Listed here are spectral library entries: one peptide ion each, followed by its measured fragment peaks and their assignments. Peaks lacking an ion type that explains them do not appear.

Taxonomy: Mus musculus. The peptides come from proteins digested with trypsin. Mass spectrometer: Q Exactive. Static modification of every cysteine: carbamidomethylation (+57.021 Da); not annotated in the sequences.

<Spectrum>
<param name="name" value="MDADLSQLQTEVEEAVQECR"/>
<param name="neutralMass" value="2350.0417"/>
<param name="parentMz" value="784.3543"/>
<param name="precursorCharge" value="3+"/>
<moz>175.119 183.113 201.123 216.098 228.134 229.118 231.097 241.082 242.149 247.075 259.092 302.098 330.165 335.149 358.160 415.182 433.138 464.192 518.227 546.223 551.258 575.222 592.250 691.318 743.301 761.310 762.357 873.383 874.392 891.398 1020.440 1119.509 1214.535 1248.552 1349.598 1460.647</moz>
<i>1110 463 1442 1360 434 1711 1489 1161 1077 2536 1593 1504 538 4414 432 1293 2793 3894 590 2182 911 1783 9999 8188 1092 2206 6703 440 2016 5815 9062 3444 576 1402 2575 451</i>
<ion>"y(1)" "int(LS-H2O)" "int(LS)" "int(SQ)" "int(VQ)" "int(DL)" "int(TE)" "int(EE-H2O)" "int(QL)" "b(2)" "int(EE)" "int(DAD)" "int(TEV)" "y(2)" "int(EVE)" "int(DADL)" "b(4)" "y(3)" "a(5)" "b(5)" "y(9)-H2O++" "y(4)-NH3" "y(4)" "y(5)" "b(7)-H2O" "b(7)" "y(6)" "y(7)-H2O" "b(8)" "y(7)" "y(8)" "y(9)" "b(11)-H2O" "y(10)" "y(11)" "b(13)"</ion>
</Spectrum>
Est. probability: 99%

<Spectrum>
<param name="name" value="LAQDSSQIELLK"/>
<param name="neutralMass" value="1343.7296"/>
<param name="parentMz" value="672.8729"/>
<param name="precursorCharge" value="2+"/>
<moz>130.086 147.113 157.133 185.128 200.103 215.140 216.098 243.134 244.093 260.196 313.187 315.131 371.191 373.280 418.156 484.312 502.322 571.805 615.408 726.438 743.467 830.497 917.528 1032.556 1143.580 1160.613 1231.657</moz>
<i>787 2724 3689 2241 1817 747 1831 2311 2610 2656 729 665 556 3711 737 964 4362 5214 3083 868 709 3447 5009 9999 3906 831 1014</i>
<ion>"y(1)-NH3" "y(1)" "a(2)" "b(2)" "int(AQ)" "int(IE-CO)" "int(SQ)" "int(IE)" "int(QD)" "y(2)" "b(3)" "int(AQD)" "int(QIE)" "y(3)" "int(QDSS)" "y(4)-H2O" "y(4)" "y(10)-H2O++" "y(5)" "y(6)-NH3" "y(6)" "y(7)" "y(8)" "y(9)" "y(10)-NH3" "y(10)" "y(11)"</ion>
</Spectrum>
Est. probability: 99%